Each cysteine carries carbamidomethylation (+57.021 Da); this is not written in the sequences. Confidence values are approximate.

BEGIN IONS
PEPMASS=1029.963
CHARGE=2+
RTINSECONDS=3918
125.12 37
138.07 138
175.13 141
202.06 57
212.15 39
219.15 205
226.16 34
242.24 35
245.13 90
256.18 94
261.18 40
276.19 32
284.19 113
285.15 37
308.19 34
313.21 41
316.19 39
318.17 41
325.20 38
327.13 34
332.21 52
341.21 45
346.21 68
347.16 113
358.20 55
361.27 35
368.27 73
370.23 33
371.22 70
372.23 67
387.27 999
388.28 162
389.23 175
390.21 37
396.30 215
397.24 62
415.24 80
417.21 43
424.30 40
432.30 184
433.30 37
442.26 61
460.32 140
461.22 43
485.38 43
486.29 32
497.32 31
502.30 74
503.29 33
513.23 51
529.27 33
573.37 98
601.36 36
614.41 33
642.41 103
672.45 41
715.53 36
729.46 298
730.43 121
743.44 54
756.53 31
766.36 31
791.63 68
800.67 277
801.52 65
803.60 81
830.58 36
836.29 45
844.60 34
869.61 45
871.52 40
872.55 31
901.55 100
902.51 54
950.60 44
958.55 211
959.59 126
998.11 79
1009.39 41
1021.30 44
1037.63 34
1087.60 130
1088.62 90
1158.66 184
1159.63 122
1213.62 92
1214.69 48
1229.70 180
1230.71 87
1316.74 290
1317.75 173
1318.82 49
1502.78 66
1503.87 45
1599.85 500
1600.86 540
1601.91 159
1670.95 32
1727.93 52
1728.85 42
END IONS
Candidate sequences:
* AM[+15.9949]LGAPWSAAEGGDGVADPDR	confident, 99%
PTMs: oxidation on M2; Elemental formula: C86H131N25O32S; Explained intensity: 65%; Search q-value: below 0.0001; Protein: Cyclic nucleotide-binding domain-containing protein (TGME49_219070, S8EN17); Position in protein: 5-25; Measured neutral mass: 2057.911 Da
Peaks accounted for:
- 175.13: y1
- 219.15: b2
- 332.21: b3
- 361.27: a4
- 370.23: y3-NH3
- 371.22: b4-H2O
- 387.27: y3
- 388.28: y3 13C
- 389.23: b4
- 390.21: b4 13C
- 432.30: a5
- 442.26: b5-H2O
- 460.32: b5
- 461.22: b5 13C
- 485.38: y4-NH3
- 502.30: y4
- 503.29: y4 13C
- 573.37: y5
- 672.45: y6
- 715.53: a7
- 729.46: y7
- 730.43: y7 13C
- 743.44: b7
- 800.67: y16^2
- 830.58: b8
- 844.60: y8
- 901.55: y9 or b9
- 958.55: y10
- 959.59: y10 13C
- 1087.60: y11
- 1088.62: y11 13C
- 1158.66: y12 or b12
- 1229.70: y13
- 1230.71: y13 13C
- 1316.74: y14
- 1317.75: y14 13C
- 1502.78: y15
- 1503.87: y15 13C
- 1599.85: y16
- 1600.86: y16 13C
- 1670.95: y17
- 1727.93: y18
- 1728.85: y18 13C

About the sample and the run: Sample species: Toxoplasma gondii. Protein cleavage by trypsin. Analysis was carried out on Orbitrap Eclipse. Fragments were measured at unit resolution, so match them within 0.5 m/z.